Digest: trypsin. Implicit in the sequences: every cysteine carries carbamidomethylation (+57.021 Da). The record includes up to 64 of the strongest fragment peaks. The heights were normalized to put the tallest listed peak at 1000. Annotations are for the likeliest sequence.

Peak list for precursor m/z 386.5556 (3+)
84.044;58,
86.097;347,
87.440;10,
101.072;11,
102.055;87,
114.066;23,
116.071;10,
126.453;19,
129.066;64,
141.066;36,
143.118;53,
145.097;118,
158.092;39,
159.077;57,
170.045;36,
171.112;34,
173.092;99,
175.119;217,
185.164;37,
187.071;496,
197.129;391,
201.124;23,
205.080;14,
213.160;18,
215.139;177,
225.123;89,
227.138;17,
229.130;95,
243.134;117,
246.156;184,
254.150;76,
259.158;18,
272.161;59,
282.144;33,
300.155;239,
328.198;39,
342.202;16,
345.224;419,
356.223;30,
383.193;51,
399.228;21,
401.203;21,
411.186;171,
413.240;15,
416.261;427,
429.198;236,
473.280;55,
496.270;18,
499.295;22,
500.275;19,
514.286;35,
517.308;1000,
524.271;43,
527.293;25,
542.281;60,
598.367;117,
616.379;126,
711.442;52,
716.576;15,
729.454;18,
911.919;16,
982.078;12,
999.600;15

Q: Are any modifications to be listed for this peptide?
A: No, there is none to report.

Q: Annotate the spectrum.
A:
175.119 y1+
246.156 y2+
345.224 y3+
416.261 y4+
517.308 y5+
259.158 y5++
616.379 y6+
729.454 y7+
243.134 b2+
300.155 b3+
429.198 b4+
542.281 b5+
158.092 y1-NH3+
229.130 y2-NH3+
328.198 y3-NH3+
499.295 y5-H2O+
598.367 y6-H2O+
225.123 b2-H2O+
282.144 b3-H2O+
411.186 b4-H2O+
524.271 b5-H2O+
102.055 a1+
215.139 a2+
272.161 a3+
401.203 a4+
514.286 a5+
143.118 IG-CO internal
145.097 TA-CO internal
159.077 GE-CO internal
171.112 IG internal
173.092 TA internal
185.164 IV-CO internal
187.071 GE internal
201.124 VT internal
213.160 IV internal
342.202 EIV internal
413.240 IGEI internal
84.044 imm. E-H2O
86.097 imm. L/I

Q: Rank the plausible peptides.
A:
  EIGEIVTAVAR [0.99]

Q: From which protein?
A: histidine kinase (SMACR_00616, A0A8S8ZHC5), residues 186 to 196.

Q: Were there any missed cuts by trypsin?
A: Zero missed sites.